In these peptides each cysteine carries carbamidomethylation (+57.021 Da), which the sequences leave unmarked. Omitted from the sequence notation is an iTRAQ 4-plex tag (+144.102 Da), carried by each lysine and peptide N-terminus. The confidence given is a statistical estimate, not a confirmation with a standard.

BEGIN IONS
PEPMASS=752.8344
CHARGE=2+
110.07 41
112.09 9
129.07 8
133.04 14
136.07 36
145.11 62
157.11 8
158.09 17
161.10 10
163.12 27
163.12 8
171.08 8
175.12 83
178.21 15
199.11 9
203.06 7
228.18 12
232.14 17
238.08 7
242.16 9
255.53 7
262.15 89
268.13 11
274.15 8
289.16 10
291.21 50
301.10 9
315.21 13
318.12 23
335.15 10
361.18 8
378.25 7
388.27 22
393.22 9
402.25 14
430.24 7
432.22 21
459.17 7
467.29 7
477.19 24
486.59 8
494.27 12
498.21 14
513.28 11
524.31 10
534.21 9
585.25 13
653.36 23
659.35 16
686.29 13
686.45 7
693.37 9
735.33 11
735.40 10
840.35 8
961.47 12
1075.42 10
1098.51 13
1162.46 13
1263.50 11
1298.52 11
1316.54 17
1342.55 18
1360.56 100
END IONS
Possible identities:
- PTSTQCTSYCR, 99%
Mods: only the fixed ones; Molecular formula: C57[13C]3H97N18[15N]O22S2; Theoretical neutral mass: 1503.6568 Da; Precursor mass error: -1.7 ppm; Matched intensity: 36%; Bonds covered: 9 of 10; Source protein: WAP four-disulfide core domain 16 (Wfdc16, A2A5H4); Observed mass: 1503.654 Da; Order not fixed by the main ion series: T4-Q5
Marked peaks:
175.12  y1+
335.15  y2+
498.21  y3+
585.25  y4+
686.29  y5+
1075.42  y8+
1162.46  y9+
1263.50  y10+
242.16  b1+
430.24  b3+
659.35  b5+
157.11  y1-H2O+
158.09  y1-NH3+
318.12  y2-NH3+
513.28  b4-H2O+
315.21  a2+
402.25  a3+
112.09  imm R-NH3
133.04  imm C(cam)
136.07  imm Y
145.11  intact tag

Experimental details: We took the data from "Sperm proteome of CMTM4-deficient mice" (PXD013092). Source species: Mus musculus. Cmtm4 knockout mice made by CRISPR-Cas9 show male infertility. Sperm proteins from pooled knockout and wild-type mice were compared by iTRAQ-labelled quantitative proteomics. The sample: material: sperm; itraq mix: Cmtm4 knockout and wild type. The protease used was trypsin. The peptides were measured on Q Exactive.